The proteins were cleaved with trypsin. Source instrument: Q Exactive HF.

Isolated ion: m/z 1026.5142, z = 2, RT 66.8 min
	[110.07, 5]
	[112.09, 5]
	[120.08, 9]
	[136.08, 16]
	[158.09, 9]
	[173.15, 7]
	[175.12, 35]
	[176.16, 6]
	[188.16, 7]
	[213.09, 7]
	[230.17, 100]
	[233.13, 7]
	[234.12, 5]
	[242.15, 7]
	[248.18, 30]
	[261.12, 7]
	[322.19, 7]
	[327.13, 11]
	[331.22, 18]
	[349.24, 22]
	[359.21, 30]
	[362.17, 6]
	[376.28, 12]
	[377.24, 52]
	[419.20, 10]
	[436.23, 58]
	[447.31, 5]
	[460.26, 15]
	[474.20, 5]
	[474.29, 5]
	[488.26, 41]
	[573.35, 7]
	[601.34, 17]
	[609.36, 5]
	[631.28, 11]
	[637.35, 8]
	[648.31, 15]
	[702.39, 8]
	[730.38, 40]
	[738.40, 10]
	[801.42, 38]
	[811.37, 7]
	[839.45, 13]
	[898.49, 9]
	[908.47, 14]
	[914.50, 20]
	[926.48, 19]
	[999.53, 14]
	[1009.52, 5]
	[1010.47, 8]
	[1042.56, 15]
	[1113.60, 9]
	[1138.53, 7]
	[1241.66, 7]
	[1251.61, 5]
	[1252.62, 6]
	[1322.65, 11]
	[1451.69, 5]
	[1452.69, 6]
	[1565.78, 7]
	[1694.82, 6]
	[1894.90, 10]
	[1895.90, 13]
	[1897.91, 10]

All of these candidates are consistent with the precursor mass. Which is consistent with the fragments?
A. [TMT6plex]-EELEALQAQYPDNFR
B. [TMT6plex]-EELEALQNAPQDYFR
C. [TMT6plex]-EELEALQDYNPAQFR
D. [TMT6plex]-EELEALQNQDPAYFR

(A)
For the b and y ions, the match counts are 19 for A, 14 for B, 14 for C and 14 for D.

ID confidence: 0.99
Peaks accounted for: 230.17 tag ion | 436.23 y3 | 488.26 b2 | 730.38 b4 | 801.42 b5 | 175.12 y1 | 359.21 b1 | 914.50 b6 | 331.22 a1 | 601.34 b3 | 136.08 imm(Y) | 648.31 y5 | 460.26 a2 | 1042.56 b7 | 1322.65 y11 | 631.28 y5-NH3 | 327.13 PDN internal | 419.20 y3-NH3 | 158.09 y1-NH3 | 120.08 imm(F) | 1113.60 b8 | 1010.47 y8 | 702.39 a4 | 261.12 YP internal | 233.13 YP-CO internal | 242.15 LQ internal | 322.19 y2 | 573.35 a3 | 213.09 PD internal | 1138.53 y9 | 1241.66 b9 | 811.37 y6 | 1452.69 y12 13C | 1252.62 y10 13C | 112.09 imm(R-NH3) | 474.20 PDNF internal | 1451.69 y12 | 1251.61 y10